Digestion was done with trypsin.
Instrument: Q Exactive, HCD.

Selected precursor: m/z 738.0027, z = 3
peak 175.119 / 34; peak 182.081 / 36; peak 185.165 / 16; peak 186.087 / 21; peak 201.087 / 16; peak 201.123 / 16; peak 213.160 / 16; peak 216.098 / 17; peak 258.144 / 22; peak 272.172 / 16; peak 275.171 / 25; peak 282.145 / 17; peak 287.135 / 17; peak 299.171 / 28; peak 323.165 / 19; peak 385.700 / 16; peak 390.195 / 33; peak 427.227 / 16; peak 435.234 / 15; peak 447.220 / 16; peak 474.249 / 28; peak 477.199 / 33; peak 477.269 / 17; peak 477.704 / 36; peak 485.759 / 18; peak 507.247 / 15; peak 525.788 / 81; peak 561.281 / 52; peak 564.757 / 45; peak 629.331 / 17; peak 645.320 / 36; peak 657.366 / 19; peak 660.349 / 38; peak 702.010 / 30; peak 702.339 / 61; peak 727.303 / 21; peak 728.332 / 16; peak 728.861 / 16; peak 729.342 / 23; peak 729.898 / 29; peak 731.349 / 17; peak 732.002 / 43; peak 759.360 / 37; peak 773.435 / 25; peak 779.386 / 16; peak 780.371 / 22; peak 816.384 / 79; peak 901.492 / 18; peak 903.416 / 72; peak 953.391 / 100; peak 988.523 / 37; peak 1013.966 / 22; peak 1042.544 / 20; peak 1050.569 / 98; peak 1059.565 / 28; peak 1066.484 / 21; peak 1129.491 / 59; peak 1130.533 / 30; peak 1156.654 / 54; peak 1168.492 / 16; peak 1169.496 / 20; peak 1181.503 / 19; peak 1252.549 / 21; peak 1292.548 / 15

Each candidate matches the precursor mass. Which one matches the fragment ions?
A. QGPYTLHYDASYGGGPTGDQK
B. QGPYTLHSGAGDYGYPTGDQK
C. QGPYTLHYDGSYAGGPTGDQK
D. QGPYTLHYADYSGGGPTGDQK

D (QGPYTLHYADYSGGGPTGDQK). The b and y ion matches total 12 for A, 7 for B, 10 for C and 14 for D.

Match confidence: confident
Interpreted peaks: 275.17 (y2) | 390.20 (y3) | 447.22 (y4) | 645.32 (y6) | 323.17 (y6 2+) | 702.34 (y7) | 759.36 (y8) | 816.38 (y9) | 903.42 (y10) | 1066.48 (y11) | 1181.50 (y12) | 1252.55 (y13) | 1013.97 (y19 2+) | 186.09 (b2) | 258.14 (y2-NH3) | 779.39 (b7-H2O) | 780.37 (b7-NH3) | 507.25 (b9-H2O 2+) | 1129.49 (b10-NH3) | 564.76 (b10-H2O 2+) | 1292.55 (b11-NH3) | 732.00 (precursor-H2O 3+)